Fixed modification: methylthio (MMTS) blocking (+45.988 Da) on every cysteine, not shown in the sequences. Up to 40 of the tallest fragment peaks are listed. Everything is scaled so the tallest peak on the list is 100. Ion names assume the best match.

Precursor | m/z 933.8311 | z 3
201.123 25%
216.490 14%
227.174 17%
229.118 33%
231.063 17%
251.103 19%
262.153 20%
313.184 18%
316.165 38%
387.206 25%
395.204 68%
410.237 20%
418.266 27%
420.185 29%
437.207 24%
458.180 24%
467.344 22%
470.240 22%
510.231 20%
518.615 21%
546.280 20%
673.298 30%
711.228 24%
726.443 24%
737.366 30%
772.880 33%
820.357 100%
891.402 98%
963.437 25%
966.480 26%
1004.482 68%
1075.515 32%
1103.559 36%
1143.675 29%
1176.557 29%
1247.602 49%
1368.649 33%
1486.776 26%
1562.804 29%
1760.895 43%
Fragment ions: 395.204 = y3 +GYR, 510.231 = y4 +D, 673.298 = y5 +Y, 820.357 = y6 +F, 891.402 = y7 +A, 1004.482 = y8 +L, 1075.515 = y9 +A, 1176.557 = y10 +T, 1247.602 = y11 +A, 1760.895 = y16, 772.880 = y14-H2O²⁺, 227.174 = int LL, 316.165 = int PAF
Peptide candidates:
1. AVVSQSALLGIPTPAFATALAFYDGYR (0.90)
PTMs: none; Elemental formula: C131H199N31O37; Mass error: +2.6 ppm; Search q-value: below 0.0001; Source protein: 6-phosphogluconate dehydrogenase, decarboxylating (LOC113467780, A0A3Q0IUS3); Measured neutral mass: 2798.471 Da

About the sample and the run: Sample organism: Diaphorina citri. The peptides come from proteins digested with trypsin. Data were collected on Q Exactive.